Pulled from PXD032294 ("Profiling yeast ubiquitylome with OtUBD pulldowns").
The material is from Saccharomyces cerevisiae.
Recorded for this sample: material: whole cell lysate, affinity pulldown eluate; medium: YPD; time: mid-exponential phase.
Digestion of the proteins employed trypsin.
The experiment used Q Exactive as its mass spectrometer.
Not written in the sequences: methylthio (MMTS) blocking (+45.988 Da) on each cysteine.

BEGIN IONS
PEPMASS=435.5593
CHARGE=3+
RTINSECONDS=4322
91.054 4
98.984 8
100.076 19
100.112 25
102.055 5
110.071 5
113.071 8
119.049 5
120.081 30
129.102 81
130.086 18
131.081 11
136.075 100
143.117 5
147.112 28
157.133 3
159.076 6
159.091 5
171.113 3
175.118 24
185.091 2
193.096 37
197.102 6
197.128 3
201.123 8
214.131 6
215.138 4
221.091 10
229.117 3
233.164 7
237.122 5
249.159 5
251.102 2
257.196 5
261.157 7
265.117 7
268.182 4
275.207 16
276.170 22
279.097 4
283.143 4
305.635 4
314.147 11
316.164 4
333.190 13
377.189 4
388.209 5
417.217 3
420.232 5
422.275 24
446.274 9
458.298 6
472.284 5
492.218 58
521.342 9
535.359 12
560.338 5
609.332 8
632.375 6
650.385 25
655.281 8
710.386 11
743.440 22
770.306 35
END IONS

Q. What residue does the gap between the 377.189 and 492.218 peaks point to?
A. Subtraction gives 115.029, which matches the residue mass of aspartate (D) (115.027).

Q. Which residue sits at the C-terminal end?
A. Lysine, i.e. K.

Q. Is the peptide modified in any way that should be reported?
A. No modification to report.

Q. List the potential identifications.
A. GRYDYDLFKK
Assignment confidence: near certain

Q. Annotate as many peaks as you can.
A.
- 120.081: imm(F)
- 129.102: y1-H2O
- 130.086: y1-NH3
- 136.075: imm(Y)
- 147.112: y1
- 197.102: b2-NH3
- 201.123: internal DL-CO
- 214.131: b2
- 229.117: internal DL
- 233.164: internal LF-CO
- 251.102: internal YD-CO
- 257.196: y2-H2O
- 261.157: internal LF
- 268.182: y4++
- 275.207: y2
- 276.170: internal FK
- 279.097: internal YD
- 377.189: b3
- 422.275: y3
- 492.218: b4
- 535.359: y4
- 632.375: y5-H2O
- 650.385: y5
- 655.281: b5
- 770.306: b6

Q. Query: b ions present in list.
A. b2, b3, b4, b5 and b6.

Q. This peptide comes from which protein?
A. Heat shock protein 104 (HSP104, P31539), residues 58 to 67.

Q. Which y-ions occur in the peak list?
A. y1, y2, y3, y4 and y5.

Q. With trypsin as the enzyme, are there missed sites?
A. No cut occurred after R2 and K9, so the count is 2.